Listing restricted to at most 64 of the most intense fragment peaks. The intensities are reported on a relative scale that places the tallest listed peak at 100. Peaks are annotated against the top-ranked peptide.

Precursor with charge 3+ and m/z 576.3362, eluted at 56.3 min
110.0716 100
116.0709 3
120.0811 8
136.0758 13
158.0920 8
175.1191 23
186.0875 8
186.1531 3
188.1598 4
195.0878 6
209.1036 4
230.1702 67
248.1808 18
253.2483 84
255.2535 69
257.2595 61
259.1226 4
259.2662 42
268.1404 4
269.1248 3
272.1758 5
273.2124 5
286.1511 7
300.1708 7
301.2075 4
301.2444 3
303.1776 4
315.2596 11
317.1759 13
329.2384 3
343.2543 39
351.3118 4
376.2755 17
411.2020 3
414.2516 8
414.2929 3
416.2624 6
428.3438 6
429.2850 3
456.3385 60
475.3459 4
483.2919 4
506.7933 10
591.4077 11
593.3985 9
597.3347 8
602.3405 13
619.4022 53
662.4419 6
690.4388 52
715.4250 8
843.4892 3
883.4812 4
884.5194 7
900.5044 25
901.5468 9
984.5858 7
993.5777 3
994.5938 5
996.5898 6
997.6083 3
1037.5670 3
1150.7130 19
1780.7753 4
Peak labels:
175.12 → y1 +R
303.18 → y2 +Q
416.26 → y3 +L
602.34 → y4 +W
715.43 → y5 +L
843.49 → y6 +Q
900.50 → y7 +G
1037.57 → y8 +H
343.25 → b1 +[+229.1629]-L
456.34 → b2 +L
619.40 → b3 +Y
690.44 → b4 +A
414.25 → b5++ +H
884.52 → b6 +G
506.79 → b7++ +Q
158.09 → y1-NH3
286.15 → y2-NH3
883.48 → y7-NH3
315.26 → a1
428.34 → a2
591.41 → a3
662.44 → a4
186.09 → internal-GQ
195.09 → internal-HG
209.10 → internal-AH
272.18 → internal-LW-CO
300.17 → internal-LW
110.07 → imm(H)
136.08 → imm(Y)
230.17 → cleaved tag
First choice: [+229.1629]-LLYAHGQLWLQR, 0.99
Monoisotopic mass: 1725.9881 Da | Explained intensity: 56% | Cleavages seen: 11 of 11 | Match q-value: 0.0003 | Residues whose order the peaks leave open: none

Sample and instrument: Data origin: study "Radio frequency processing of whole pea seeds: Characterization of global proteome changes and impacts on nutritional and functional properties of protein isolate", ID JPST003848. Derived from Lathyrus oleraceus subsp. oleraceus. The sample was digested using trypsin. The instrument in this experiment was Q Exactive.